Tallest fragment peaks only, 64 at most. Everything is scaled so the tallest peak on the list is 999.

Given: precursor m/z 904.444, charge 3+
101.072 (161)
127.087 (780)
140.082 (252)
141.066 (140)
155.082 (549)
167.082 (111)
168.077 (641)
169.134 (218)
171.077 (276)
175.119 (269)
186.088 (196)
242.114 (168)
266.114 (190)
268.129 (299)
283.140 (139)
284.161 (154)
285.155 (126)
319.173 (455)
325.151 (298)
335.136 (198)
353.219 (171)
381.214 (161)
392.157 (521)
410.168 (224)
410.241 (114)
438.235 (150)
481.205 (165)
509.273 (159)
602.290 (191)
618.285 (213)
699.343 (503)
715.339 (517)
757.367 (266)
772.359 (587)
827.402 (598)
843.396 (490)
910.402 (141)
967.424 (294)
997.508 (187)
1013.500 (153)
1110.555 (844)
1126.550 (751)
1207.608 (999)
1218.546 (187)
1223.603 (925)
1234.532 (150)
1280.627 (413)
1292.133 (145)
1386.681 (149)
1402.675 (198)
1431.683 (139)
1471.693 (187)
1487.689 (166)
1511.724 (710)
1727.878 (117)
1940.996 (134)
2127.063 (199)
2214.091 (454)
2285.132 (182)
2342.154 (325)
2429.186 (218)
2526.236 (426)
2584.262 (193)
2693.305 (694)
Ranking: unassigned
Neutral mass: 2710.310 Da

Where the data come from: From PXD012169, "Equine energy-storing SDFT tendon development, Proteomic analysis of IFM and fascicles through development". Sample species: Equus caballus. Sample conditions: material: superficial digital flexor tendon fascicles; time: 1-2 years. The enzyme used for digestion was trypsin. Instrument used: Q Exactive.